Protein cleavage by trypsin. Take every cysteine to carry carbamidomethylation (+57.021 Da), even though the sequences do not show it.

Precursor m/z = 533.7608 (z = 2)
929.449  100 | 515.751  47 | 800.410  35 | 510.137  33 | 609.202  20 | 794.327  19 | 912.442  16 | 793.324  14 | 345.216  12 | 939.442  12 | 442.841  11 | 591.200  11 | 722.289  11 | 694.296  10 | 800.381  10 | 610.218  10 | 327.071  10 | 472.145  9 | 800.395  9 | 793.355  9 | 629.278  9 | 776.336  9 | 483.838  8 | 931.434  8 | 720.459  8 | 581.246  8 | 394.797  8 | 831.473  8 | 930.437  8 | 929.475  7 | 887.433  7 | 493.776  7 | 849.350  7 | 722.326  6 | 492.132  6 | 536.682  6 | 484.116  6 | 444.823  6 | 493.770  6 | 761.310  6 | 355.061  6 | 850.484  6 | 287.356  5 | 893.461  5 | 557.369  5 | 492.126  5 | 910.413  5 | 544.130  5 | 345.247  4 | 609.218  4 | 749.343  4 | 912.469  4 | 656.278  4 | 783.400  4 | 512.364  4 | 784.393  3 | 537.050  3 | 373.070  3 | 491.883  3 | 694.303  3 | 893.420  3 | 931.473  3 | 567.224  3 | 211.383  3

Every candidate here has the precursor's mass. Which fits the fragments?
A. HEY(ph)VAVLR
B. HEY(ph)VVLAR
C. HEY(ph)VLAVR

C: HEY(ph)VLAVR. Matched b and y ion counts: 5 for A, 5 for B and 7 for C.

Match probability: 99%
Identified fragments: 472.145 [EY(ph)V internal]; 492.126 [b3-H2O]; 510.137 [b3]; 557.369 [y5]; 591.200 [b4-H2O]; 609.202 [b4]; 694.296 [a5]; 722.289 [b5]; 793.324 [b6]; 800.410 [y6]; 929.449 [y7]